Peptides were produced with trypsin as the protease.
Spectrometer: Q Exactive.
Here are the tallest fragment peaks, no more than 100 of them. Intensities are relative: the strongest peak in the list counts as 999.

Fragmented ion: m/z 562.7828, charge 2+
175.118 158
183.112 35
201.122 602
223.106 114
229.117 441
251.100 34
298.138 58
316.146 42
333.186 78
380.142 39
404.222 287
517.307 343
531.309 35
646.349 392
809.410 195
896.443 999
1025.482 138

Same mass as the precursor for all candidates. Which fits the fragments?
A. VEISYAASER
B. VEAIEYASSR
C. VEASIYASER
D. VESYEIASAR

D, namely VESYEIASAR.

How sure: very high
Peak assignments: 175.118 = y1+, 201.122 = a2+, 223.106 = int SY-CO, 229.117 = b2+, 251.100 = int SY, 298.138 = b3-H2O+, 316.146 = b3+, 333.186 = y3+, 380.142 = int ESY, 404.222 = y4+, 517.307 = y5+, 646.349 = y6+, 809.410 = y7+, 896.443 = y8+, 1025.482 = y9+